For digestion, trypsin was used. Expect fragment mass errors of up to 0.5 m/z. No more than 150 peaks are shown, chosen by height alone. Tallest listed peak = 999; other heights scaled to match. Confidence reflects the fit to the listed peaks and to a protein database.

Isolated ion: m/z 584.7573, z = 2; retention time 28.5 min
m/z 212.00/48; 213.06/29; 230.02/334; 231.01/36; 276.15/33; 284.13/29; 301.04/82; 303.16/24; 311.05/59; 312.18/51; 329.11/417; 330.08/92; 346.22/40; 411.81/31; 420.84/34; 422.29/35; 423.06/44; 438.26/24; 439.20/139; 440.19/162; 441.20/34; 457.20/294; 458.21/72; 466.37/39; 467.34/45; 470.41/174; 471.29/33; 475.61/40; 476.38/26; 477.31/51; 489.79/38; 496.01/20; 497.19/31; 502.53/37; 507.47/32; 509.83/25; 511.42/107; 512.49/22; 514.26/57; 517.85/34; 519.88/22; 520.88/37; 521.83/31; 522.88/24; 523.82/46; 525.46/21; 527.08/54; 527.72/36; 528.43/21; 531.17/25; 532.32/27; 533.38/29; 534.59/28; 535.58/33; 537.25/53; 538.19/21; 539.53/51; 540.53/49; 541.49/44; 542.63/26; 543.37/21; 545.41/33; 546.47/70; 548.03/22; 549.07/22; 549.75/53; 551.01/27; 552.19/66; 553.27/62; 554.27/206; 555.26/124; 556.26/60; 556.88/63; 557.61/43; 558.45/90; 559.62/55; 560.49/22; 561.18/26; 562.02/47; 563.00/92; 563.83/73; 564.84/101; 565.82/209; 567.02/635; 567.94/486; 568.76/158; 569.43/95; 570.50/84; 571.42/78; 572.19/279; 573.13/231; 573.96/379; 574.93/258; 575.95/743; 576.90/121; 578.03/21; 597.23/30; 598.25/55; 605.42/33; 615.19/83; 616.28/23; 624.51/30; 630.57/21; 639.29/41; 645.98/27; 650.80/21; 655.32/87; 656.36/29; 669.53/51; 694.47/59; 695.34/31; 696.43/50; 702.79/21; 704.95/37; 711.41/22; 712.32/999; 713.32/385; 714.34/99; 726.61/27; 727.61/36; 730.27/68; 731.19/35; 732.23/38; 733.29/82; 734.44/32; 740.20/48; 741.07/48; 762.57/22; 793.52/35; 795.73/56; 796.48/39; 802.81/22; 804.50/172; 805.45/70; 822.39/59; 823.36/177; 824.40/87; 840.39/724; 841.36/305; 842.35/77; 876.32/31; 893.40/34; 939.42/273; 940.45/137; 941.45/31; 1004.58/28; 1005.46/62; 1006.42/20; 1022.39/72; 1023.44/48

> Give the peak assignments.
276.15 y2 | 554.27 y4 | 655.32 y5 | 712.32 y6 | 840.39 y7 | 939.42 y8 | 470.41 y8²⁺ | 230.02 b2 | 329.11 b3 | 457.20 b4 | 514.26 b5 | 615.19 b6 | 730.27 b7 | 893.40 b8 | 1022.39 b9 | 537.25 y4-NH3 | 822.39 y7-H2O | 823.36 y7-NH3 | 440.19 b4-NH3 | 497.19 b5-NH3 | 597.23 b6-H2O | 598.25 b6-NH3 | 876.32 b8-NH3 | 301.04 a3 | 439.20 y3 or b4-H2O | 575.95 parent-H2O²⁺ | 441.20 b4-NH3 isotope | 458.21 b4 isotope | 538.19 y4-NH3 isotope | 616.28 b6 isotope | 656.36 y5 isotope | 713.32 y6 isotope | 731.19 b7 isotope | 824.40 y7-NH3 isotope | 841.36 y7 isotope | 940.45 y8 isotope | 1023.44 b9 isotope

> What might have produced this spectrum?
DNVQGTDYEK
How sure: confident, 99%